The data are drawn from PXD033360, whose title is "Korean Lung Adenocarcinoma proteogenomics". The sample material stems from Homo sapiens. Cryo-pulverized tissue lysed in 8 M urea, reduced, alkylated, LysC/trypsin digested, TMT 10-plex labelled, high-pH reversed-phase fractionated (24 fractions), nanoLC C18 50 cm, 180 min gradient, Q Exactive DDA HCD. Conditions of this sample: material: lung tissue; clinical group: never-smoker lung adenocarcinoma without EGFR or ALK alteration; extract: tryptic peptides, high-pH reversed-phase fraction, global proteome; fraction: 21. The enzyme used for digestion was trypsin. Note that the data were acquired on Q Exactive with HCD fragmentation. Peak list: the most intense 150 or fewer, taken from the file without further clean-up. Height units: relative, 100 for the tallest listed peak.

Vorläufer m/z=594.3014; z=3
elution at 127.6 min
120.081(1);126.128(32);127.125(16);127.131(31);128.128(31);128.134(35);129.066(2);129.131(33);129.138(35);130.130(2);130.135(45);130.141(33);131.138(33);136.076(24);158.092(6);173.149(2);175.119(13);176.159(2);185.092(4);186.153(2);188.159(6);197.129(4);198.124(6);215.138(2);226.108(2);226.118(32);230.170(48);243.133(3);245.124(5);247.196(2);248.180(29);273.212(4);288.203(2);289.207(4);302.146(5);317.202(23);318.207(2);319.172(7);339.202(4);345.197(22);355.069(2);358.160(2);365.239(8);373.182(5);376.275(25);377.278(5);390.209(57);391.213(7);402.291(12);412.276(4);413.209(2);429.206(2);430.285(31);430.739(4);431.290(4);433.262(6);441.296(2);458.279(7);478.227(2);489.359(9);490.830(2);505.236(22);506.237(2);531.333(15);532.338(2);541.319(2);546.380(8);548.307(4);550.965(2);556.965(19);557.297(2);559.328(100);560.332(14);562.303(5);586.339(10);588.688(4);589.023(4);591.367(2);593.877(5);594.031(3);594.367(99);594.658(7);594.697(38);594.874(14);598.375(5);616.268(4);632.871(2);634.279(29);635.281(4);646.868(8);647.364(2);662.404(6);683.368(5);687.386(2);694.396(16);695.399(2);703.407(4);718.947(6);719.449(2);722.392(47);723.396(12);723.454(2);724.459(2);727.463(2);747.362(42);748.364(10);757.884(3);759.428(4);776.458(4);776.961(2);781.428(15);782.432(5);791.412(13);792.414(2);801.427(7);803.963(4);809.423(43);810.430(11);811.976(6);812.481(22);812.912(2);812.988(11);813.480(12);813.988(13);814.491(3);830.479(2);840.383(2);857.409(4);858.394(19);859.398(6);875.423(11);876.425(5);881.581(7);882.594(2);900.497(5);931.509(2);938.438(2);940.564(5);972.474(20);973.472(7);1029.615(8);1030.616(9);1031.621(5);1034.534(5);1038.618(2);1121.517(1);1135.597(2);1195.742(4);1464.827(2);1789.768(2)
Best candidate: [+229.1629]-SIEYSPQLEDAGSR (99%)
Chemical formula: C73[13C]4H122N19[15N]O28; Calculated mass: 1779.8842 Da; Backbone bonds with an ion: 12 of 13; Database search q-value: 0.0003; Protein match: Basement membrane-specific heparan sulfate proteoglycan core protein (HSPG2, P98160); Position in protein: 93-106; Measured neutral mass: 1779.882 Da; Order not fixed by the main ion series: G12-S13
Fragment annotation: 126.13 reporter; 127.13 reporter; 127.13 reporter; 128.13 reporter; 128.13 reporter; 129.07 int(AG); 129.13 reporter; 129.14 reporter; 130.13 reporter; 130.14 reporter; 130.14 reporter; 131.14 reporter; 136.08 Y immonium; 158.09 y1-NH3; 175.12 y1; 185.09 int(SP); 198.12 int(PQ-CO); 215.14 int(IE-CO); 226.12 int(PQ); 230.17 intact tag; 243.13 int(IE); 245.12 y2-NH3; 289.21 a1; 302.15 y3-NH3; 317.20 b1; 318.21 b1 isotope; 319.17 y3; 339.20 int(PQL); 358.16 int(LED); 373.18 y4-NH3; 390.21 y4; 391.21 y4 isotope; 402.29 a2; 412.28 b2-H2O; 429.21 y8-H2O 2+; 430.29 b2; 431.29 b2 isotope; 478.23 y9-NH3 2+; 505.24 y5; 506.24 y5 isotope; 531.33 a3; 532.34 a3 isotope; 541.32 b3-H2O; 559.33 b3; 560.33 b3 isotope; 616.27 y6-H2O; 634.28 y6; 635.28 y6 isotope; 694.40 a4; 695.40 a4 isotope; 722.39 b4; 723.40 b4 isotope; 747.36 y7; 748.36 y7 isotope; 781.43 a5; 782.43 a5 isotope; 791.41 b5-H2O; 792.41 b5-H2O isotope; 809.42 b5; 810.43 b5 isotope; 857.41 y8-H2O; 858.39 y8-NH3; 859.40 y8-NH3 isotope; 875.42 y8; 876.43 y8 isotope; 972.47 y9; 973.47 y9 isotope; 1034.53 b7